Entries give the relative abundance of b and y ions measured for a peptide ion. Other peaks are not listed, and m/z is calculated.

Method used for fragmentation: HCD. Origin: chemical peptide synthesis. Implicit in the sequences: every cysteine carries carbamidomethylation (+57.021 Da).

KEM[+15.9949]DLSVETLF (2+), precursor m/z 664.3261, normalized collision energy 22
1049.4819   100 = b9
525.2446   76 = b9++
166.0863   57 = y1
948.4343   40 = b8
279.1703   35 = y2
1162.5660   33 = b10
581.7866   26 = b10++
819.3917   26 = b7
633.2913   20 = b5
474.7208   19 = b8++
380.2180   10 = y3
509.2606   10 = y4
720.3232   8 = b6
695.3610   4 = y6

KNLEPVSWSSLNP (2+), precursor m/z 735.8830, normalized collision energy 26
116.0706   100 = y1
485.2718   71 = b4
230.1135   66 = y2
681.3930   43 = b6
1241.6525   41 = b11
954.5043   32 = b8
1355.6954   32 = b12
1128.5684   29 = b10
678.3513   26 = b12++
768.4250   21 = b7
986.4942   19 = y9
1041.5364   18 = b9
621.3299   12 = b11++
477.7558   9 = b8++
356.2292   7 = b3
343.1976   6 = y3
564.7878   4 = b10++

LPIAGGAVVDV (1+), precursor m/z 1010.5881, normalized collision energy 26
679.4138   100 = b8
778.4822   65 = b9
580.3453   51 = b7
893.5091   42 = b10
687.3672   14 = y8
395.2653   11 = b4
509.3082   11 = b6
452.2867   9 = b5
897.5040   9 = y10
616.3301   6 = y7
211.1441   5 = b2
324.2282   5 = b3
332.1816   3 = y3
800.4512   2 = y9
431.2500   1 = y4
559.3086   1 = y6

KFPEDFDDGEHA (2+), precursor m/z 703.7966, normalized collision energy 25
1131.4225   100 = y10
566.2149   83 = y10++
276.1707   40 = b2
639.7491   33 = y11++
659.2728   18 = b11++
227.1139   16 = y2
413.1779   15 = y4
905.3271   13 = y8
528.2049   10 = y5
790.3002   10 = y7
1278.4910   10 = y11
1180.4794   8 = b10
994.4153   6 = b8
1034.3698   6 = y9
617.2930   4 = b5
643.2318   4 = y6
879.3883   4 = b7

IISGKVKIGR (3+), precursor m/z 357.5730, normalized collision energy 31
422.7718   100 = y8++
473.3195   47 = y4
572.3879   44 = y5
479.3138   22 = y9++
175.1190   21 = y1
379.2558   18 = y7++
345.2245   17 = y3
350.7451   12 = y6++
232.1404   9 = y2
757.5043   5 = y7
227.1754   4 = b2
844.5363   4 = y8

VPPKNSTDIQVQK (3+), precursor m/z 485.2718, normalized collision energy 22
629.3435   100 = y11++
677.8699   30 = y12++
197.1284   14 = b2
730.4094   4 = y6
502.2984   3 = y4
615.3824   3 = y5
147.1128   2 = y1
374.2398   2 = y3
420.2165   2 = b8++
476.7585   2 = b9++
362.7030   1 = b7++
540.7878   1 = b10++
839.4258   1 = b8
1032.5320   1 = y9

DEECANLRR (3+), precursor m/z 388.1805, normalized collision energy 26
459.7323   100 = y7++
395.2111   46 = y6++
315.1957   16 = y5++
245.0768   10 = b2
524.2537   9 = y8++
175.1190   5 = y1
279.6772   5 = y4++

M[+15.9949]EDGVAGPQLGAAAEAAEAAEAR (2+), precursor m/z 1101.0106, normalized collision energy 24
1187.5651   100 = y13
1582.7820   94 = y17
1653.8191   68 = y18
1525.7605   57 = y16
619.2392   55 = b6
548.2021   51 = b5
1014.4561   39 = b10
1059.5065   39 = y11
988.4694   35 = y10
676.2607   31 = b7
1300.6492   29 = y14
788.3897   27 = y8
827.4132   25 = y18++
917.4323   22 = y9
517.2729   21 = y5
717.3526   21 = y7
375.1987   18 = y3
646.3155   18 = y6
1130.5437   18 = y12
446.2358   17 = y4
763.3839   17 = y16++
791.8947   17 = y17++
246.1561   16 = y2
905.4581   15 = y20++
449.1337   14 = b4
1142.5146   14 = b12
962.9716   13 = y21++
277.0853   12 = b2
901.3720   12 = b9
1213.5518   12 = b13
175.1190   10 = y1
392.1122   9 = b3
1413.6315   8 = b15
1071.4775   7 = b11
1284.5889   7 = b14
1684.7483   6 = b18
1484.6686   5 = b16
1755.7854   5 = b19
1555.7057   4 = b17
876.9474   3 = y19++
1428.7078   3 = y15
1826.8225   3 = b20
773.3134   2 = b8
1752.8875   2 = y19
1809.9089   2 = y20
1955.8651   2 = b21

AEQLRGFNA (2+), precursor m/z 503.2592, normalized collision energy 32
805.4315   100 = y7
201.0870   54 = b2
677.3729   49 = y6
802.4206   40 = b7
564.2889   25 = y5
204.0979   19 = y2
329.1456   15 = b3
598.3307   14 = b5
916.4636   14 = b8
655.3522   7 = b6
934.4741   6 = y8
403.2194   2 = y7++
442.2296   2 = b4
458.7354   2 = b8++
328.1797   1 = b6++

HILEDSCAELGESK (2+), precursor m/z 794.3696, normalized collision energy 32
251.1503   100 = b2
1337.5890   80 = y12
234.1448   29 = y2
420.2089   26 = y4
533.2930   26 = y5
1224.5049   23 = y11
1055.4463   21 = b9
980.4354   18 = y9
1095.4623   16 = y10
1450.6730   13 = y13
364.2343   11 = b3
662.3356   11 = y6
147.1128   10 = y1
608.3038   9 = b5
733.3727   9 = y7
926.4036   9 = b8
493.2769   8 = b4
363.1874   5 = y3
855.3665   5 = b7
893.4033   5 = y8
1168.5303   5 = b10
1354.5944   5 = b12
695.3359   4 = b6
528.2267   2 = b9++
463.7055   1 = b8++
1441.6263   1 = b13

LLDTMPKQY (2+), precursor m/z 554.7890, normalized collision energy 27
182.0812   100 = y1
882.4026   58 = y7
535.2875   43 = y4
227.1754   24 = b2
767.3756   11 = y6
342.2024   10 = b3
666.3279   9 = y5
995.4866   9 = y8
310.1397   5 = y2
443.2500   5 = b4
574.2905   3 = b5